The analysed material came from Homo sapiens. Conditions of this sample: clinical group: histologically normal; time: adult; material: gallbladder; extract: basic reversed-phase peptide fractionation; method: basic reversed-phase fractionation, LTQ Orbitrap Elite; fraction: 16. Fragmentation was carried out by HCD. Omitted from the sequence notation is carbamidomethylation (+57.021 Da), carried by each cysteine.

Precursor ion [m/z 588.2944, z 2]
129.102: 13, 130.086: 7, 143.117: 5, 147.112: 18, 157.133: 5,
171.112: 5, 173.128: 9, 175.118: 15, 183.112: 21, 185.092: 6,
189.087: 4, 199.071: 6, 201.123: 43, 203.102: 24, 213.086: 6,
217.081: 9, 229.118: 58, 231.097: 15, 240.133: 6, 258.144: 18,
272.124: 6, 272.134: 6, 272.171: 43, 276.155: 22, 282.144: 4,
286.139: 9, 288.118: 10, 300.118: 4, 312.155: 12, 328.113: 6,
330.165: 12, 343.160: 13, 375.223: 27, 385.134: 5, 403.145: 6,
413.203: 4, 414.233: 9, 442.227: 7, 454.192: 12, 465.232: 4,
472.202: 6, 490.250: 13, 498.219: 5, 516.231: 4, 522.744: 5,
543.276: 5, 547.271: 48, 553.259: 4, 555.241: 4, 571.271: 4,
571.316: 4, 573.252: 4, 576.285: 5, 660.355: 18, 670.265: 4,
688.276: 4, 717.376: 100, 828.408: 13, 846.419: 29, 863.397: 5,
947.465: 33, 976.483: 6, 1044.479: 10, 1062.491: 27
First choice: LDTEGLGDVEK
P(correct): 99%
Mass error: +2.1 ppm
Intensity explained: 75%
Cleavages seen: 10 of 10
Neutral mass: 1174.574 Da
Stretches of unproven order: none
Explained peaks:
129.102  y1-H2O+
130.086  y1-NH3+
143.117  internal GL-CO
147.112  y1+
171.112  internal GL
189.087  internal DT-CO
199.071  internal DT-H2O
201.123  a2+
203.102  internal TE-CO
213.086  internal TE-H2O
217.081  internal DT
229.118  b2+
231.097  internal TE
258.144  y2-H2O+
272.124  internal GDV
276.155  y2+
286.139  internal LGD
288.118  internal TEG
312.155  b3-H2O+
330.165  b3+
343.160  internal GLGD
375.223  y3+
403.145  internal DTEG
465.232  y9-H2O++
490.250  y4+
498.219  b5-H2O+
516.231  b5+
522.744  y10-H2O++
547.271  y5+
660.355  y6+
717.376  y7+
828.408  y8-H2O+
846.419  y8+
947.465  y9+
1044.479  y10-H2O+
1062.491  y10+